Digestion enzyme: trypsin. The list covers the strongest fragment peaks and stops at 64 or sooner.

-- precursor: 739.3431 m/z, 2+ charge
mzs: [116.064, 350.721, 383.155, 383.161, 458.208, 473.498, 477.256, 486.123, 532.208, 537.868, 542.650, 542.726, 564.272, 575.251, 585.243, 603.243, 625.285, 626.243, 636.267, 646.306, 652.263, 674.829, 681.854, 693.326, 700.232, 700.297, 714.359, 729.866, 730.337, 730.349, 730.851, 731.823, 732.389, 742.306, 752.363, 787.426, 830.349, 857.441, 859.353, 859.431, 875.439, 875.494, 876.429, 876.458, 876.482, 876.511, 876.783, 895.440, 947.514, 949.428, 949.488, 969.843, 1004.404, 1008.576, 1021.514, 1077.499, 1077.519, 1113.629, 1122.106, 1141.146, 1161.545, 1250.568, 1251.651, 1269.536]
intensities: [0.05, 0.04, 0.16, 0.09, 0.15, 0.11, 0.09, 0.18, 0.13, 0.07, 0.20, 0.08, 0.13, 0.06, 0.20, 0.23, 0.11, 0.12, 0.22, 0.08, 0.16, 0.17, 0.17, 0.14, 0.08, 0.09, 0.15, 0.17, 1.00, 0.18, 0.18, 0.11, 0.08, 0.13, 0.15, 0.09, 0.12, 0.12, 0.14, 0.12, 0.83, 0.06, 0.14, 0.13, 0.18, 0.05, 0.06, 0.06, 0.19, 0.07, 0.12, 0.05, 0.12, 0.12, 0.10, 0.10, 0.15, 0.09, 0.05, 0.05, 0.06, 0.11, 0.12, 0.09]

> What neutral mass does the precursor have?
Mass (neutral) 1476.672 Da, computed as (m/z − 1.00728) × 2.

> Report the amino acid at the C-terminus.
K, that is, lysine.

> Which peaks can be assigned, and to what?
730.337 = precursor-18^2 | 875.439 = y6 | 603.243 = b6 | 674.829 = y11^2 | 383.155 = b4-18 | 1077.519 = y8 | 532.208 = b5 | 625.285 = y10^2 | 700.297 = b7 | 575.251 = a6

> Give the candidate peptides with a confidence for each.
EVGDMAPIY[Phospho]FKK
Assignment confidence: very strong

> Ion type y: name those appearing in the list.
y6, y8, y10 and y11.